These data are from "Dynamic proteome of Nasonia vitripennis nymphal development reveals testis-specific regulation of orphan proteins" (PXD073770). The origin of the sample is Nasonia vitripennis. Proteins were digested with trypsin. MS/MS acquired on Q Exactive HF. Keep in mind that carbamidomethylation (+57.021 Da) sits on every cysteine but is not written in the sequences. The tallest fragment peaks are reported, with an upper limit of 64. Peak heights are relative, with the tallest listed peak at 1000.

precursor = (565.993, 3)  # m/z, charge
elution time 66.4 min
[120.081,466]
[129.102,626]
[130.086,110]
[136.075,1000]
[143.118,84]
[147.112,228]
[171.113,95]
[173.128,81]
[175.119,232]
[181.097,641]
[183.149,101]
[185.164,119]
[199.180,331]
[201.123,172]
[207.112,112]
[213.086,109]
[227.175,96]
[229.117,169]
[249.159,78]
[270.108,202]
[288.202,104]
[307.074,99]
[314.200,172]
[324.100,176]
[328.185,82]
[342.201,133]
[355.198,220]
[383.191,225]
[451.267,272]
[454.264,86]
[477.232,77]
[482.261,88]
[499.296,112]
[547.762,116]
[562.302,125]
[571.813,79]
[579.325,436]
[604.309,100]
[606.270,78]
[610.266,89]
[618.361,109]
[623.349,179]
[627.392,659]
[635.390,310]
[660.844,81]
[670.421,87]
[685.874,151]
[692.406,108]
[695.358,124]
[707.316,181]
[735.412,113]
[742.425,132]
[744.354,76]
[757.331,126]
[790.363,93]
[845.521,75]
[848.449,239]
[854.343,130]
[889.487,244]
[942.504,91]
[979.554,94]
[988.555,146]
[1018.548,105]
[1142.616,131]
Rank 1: ILDLVYDIKPELHK
Est. probability: 90%
Modified residues: none | Monoisotopic mass: 1694.9607 Da | Intensity explained: 29% | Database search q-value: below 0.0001 | Protein: V-type proton ATPase subunit G (100119565, A0A7M7HH86) | Position in protein: 99-112 | Order taken from the database: L4-V5, D7-K9, P10-H13
Identified fragments:
mz,ion
129.102,y1-H2O+
130.086,y1-NH3+
136.075,immonium Y
147.112,y1+
199.180,a2+
227.175,b2+
328.185,DLV internal
342.201,b3+
355.198,KPE internal
454.264,DIKP internal
571.813,y9++
623.349,y5+
979.554,y8+
1142.616,y9+
Further peaks fit a co-eluting peptide: KVFLFPLM(ox)TEDQSK, charge 3, m/z 566.96; its peaks: y4+ 477.232, y5+ 606.270, b5+ 635.390, y6+ 707.316, b7+ 845.521